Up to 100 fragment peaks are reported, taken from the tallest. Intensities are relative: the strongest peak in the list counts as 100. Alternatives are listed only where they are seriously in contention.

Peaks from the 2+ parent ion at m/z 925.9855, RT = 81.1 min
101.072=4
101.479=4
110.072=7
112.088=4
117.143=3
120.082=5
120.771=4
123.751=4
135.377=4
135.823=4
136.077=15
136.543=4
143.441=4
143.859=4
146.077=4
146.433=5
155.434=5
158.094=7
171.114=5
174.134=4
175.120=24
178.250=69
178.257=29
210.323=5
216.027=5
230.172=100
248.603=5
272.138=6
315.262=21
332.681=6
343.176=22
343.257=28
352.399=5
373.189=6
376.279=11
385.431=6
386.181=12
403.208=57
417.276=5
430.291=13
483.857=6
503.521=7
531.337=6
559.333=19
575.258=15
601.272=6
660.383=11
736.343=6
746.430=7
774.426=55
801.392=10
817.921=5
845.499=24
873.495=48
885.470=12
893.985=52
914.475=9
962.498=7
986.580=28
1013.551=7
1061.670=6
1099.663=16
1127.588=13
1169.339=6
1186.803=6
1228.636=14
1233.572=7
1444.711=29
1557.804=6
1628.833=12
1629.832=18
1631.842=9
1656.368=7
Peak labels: 112.088 = R-NH3 immonium; 158.094 = y1-NH3; 175.120 = y1; 230.172 = cleaved tag; 272.138 = y2-NH3; 315.262 = a1; 343.257 = b1; 386.181 = y3-NH3; 403.208 = y3; 430.291 = b2; 531.337 = a3; 559.333 = b3; 601.272 = y5-CH4SO; 660.383 = b4; 746.430 = a5; 774.426 = b5; 801.392 = y7-CH4SO; 845.499 = a6; 873.495 = b6; 893.985 = precursor-CH4SO++; 914.475 = y8-CH4SO; 986.580 = b7; 1013.551 = y9-CH4SO; 1099.663 = b8; 1127.588 = y10-CH4SO; 1228.636 = y11-CH4SO; 1444.711 = y13-CH4SO
Best hit: (tmt)-ISETNVILSM(ox)DNNR, high, 99%
PTMs: a TMT 6/10/11-plex tag on the N-terminus and oxidation on M10 | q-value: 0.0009 | Protein: Keratin, type II cytoskeletal 1 (KRT1, P04264) | Protein positions: 330-343 | Measured neutral mass: 1849.956 Da | Specificity: one end was not made by the enzyme

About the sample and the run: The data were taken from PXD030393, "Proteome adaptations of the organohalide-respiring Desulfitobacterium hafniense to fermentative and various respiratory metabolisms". Sample source (organism): Desulfitobacterium hafniense DCB-2. Cell pellets sonicated, SDS-solubilised, FASP digestion with Lys-C/trypsin, TMT10plex labelling, pooled, OFF-Gel fractionation into 12 fractions; nano RP C18 LC on Orbitrap Fusion Lumos, top-speed DDA with HCD. Experimental condition: strain: DCB-2; material: cells; extract: OFF-Gel peptide fraction; fraction: 01. The protease used was trypsin. Instrument and fragmentation method: Orbitrap Fusion Lumos, HCD.